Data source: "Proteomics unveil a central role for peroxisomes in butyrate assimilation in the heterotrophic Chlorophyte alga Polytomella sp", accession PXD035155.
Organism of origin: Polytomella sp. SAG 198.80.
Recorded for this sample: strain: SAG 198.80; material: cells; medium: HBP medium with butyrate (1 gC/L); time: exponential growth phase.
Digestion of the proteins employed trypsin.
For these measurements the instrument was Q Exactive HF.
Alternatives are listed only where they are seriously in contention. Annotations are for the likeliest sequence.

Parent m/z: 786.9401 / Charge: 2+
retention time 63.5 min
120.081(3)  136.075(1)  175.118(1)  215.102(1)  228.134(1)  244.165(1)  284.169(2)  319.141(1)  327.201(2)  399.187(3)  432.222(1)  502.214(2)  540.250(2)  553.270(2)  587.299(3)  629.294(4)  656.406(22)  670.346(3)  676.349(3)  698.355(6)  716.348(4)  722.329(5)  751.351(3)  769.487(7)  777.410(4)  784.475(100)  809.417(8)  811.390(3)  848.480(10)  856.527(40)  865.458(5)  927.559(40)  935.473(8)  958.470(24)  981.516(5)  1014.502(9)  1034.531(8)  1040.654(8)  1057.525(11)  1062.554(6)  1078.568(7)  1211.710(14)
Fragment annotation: 120.081 = F immonium, 175.118 = y1, 215.102 = b2, 319.141 = int FGN, 432.222 = int FGNL, 629.294 = b6-17, 656.406 = y6, 769.487 = y7, 856.527 = y8, 927.559 = y9, 1040.654 = y10, 1211.710 = y12
Ranking:
1. DVFGNLASLPSLLAR 99%
Monoisotopic mass: 1571.8671 Da; Precursor mass error: -0.9 ppm; Matched intensity: 36%; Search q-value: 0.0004; From protein: Uncharacterized protein (PPAR00522_LOCUS9282, A0A7S0UYZ8); Position in protein: 149-163; Observed mass: 1571.866 Da